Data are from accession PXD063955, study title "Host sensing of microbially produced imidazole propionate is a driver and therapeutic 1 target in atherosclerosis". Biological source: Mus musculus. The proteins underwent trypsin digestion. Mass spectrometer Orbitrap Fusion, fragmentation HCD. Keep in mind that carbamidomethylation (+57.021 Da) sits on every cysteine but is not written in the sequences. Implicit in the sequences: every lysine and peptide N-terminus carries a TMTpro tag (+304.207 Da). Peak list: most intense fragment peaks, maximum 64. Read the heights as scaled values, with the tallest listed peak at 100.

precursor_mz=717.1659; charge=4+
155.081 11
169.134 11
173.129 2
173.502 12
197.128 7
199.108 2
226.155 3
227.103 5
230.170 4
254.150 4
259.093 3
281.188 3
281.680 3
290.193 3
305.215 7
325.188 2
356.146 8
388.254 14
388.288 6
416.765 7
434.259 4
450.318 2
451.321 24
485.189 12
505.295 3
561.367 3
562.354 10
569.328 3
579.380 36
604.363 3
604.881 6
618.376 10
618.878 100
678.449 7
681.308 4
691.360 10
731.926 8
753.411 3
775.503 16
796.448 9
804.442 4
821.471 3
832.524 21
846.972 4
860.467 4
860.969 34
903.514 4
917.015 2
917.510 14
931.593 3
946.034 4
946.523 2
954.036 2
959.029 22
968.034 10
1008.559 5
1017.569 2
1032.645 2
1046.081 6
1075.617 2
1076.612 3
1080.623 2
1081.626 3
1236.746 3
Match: EAGELKPEEEITVGPVQK [0.99]
Modifications: only the fixed ones | Elemental formula: C109[13C]21H216N24[15N]6O40 | Calculated monoisotopic mass: 2864.6317 Da | Explained intensity: 82% | Taxon: Mus musculus | Neutral mass: 2864.634 Da | Order taken from the database: G3-E4, P7-E8
Fragment assignments: 155.08: int. GP | 169.13: int. PV-CO | 197.13: int. PV | 199.11: int. PE-CO | 227.10: int. PE | 254.15: int. VGP | 259.09: int. EE | 281.68: y_2-NH3++ | 290.19: y_2++ | 305.22: intact tag | 325.19: int. PVQ | 356.15: int. PEE | 388.25: y_4++ | 416.77: y_5++ | 434.26: b_1 | 451.32: y_1 | 485.19: int. PEEE | 505.30: b_2 | 561.37: y_2-H2O | 562.35: y_2-NH3 | 579.38: y_2 | 618.88: b_6++ | 678.45: y_3 | 691.36: b_4 | 731.93: b_8++ | 775.50: y_4 | 796.45: b_9++ | 804.44: b_5 | 832.52: y_5 | 860.97: b_10++ | 917.51: b_11++ | 931.59: y_6 | 959.03: b_12-H2O++ | 968.03: b_12++ | 1008.56: b_13-H2O++ | 1017.57: b_13++ | 1032.65: y_7 | 1046.08: b_14++ | 1236.75: b_6